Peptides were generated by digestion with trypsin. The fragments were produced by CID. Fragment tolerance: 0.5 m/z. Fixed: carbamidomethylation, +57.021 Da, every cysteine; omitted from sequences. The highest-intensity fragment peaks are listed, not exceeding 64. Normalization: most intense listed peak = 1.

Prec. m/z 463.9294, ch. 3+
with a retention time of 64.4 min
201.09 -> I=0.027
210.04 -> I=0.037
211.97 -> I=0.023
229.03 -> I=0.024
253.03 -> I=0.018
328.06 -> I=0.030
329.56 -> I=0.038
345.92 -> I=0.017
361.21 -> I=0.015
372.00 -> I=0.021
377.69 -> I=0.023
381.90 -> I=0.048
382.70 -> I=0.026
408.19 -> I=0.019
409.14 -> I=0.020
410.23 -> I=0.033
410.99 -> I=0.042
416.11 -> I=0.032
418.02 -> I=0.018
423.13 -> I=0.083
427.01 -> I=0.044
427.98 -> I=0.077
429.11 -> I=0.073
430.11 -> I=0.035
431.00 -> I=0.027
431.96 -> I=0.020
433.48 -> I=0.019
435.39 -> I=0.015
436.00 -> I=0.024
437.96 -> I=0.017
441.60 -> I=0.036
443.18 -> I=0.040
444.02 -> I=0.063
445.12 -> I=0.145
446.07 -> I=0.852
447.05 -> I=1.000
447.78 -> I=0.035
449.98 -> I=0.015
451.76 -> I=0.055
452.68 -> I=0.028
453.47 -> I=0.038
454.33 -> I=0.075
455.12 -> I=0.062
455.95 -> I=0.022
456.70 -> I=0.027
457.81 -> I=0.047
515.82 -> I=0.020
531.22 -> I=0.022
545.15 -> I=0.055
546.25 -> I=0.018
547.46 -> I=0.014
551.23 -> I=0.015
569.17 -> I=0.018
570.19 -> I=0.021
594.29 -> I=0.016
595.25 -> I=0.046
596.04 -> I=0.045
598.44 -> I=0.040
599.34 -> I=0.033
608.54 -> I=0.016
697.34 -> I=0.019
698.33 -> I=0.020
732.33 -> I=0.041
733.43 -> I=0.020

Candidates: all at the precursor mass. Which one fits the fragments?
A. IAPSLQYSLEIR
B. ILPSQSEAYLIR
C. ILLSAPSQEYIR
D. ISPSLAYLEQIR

D fits best. Matching the b and y ions to the spectrum gives 1 for A, 3 for B, 4 for C and 9 for D.

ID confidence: probable
Ion assignments: b2 201.09; b8^2+ 423.13; y7^2+ 447.05; b7 732.33; b7 isotope 733.43